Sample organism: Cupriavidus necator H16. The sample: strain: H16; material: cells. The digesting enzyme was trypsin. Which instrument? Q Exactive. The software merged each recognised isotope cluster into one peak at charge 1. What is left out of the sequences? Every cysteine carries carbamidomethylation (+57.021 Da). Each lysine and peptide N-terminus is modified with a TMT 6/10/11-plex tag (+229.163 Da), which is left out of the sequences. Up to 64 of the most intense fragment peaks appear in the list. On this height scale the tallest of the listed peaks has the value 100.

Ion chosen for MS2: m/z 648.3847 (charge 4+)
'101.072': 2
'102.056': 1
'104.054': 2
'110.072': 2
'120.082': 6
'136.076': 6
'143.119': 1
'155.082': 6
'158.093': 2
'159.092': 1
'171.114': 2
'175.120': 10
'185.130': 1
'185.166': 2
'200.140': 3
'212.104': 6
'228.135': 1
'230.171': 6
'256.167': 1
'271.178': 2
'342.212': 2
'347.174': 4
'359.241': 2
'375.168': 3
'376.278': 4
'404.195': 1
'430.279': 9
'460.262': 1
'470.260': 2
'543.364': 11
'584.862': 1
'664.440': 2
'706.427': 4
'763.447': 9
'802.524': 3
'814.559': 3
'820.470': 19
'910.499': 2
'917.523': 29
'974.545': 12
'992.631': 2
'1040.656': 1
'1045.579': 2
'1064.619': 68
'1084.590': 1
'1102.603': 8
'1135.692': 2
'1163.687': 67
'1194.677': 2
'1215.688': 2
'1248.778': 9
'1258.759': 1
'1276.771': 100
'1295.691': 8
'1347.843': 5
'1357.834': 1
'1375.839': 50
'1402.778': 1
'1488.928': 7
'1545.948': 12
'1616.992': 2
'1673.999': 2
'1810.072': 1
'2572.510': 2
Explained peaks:
y1 +R	175.120
y3 +AI	359.241
y4 +A	430.279
y5 +I	543.364
y6 +Y	706.427
y7 +G	763.447
y8 +G	820.470
y9 +P	917.523
y10 +G	974.545
y11 +A	1045.579
y12 +G	1102.603
y13 +I	1215.688
b3 +SKQ	802.524
b5 +FD	1064.619
b6 +V	1163.687
b7 +L	1276.771
b8 +V	1375.839
b9 +I	1488.928
b10 +G	1545.948
b11 +A	1616.992
b12 +G	1673.999
y1-NH3	158.093
y2-NH3	271.178
y3-NH3	342.212
b7-H2O	1258.759
b8-H2O	1357.834
b14-H2O	1810.072
a6	1135.692
a7	1248.778
a8	1347.843
internal IG-CO	143.119
internal GP	155.082
internal IG	171.114
internal IA	185.130
internal GPG	212.104
internal IAA	256.167
internal PGGY	375.168
Q immonium	101.072
F immonium	120.082
Y immonium	136.076
cleaved tag	230.171
Assignment: SKQFDVLVIGAGPGGYIAAIR
P(correct): 99%
Runners-up: none in contention
Precursor mass error: +1.9 ppm | Matched intensity: 91% | Backbone bonds with an ion: 16 of 20 | Protein: Dihydrolipoyl dehydrogenase (odhL, P52992) | Residues: 2-22 | Taxon: Cupriavidus necator | Observed mass: 2589.510 Da | Stretches of unproven order: S1-Q3, F4-D5, A19-I20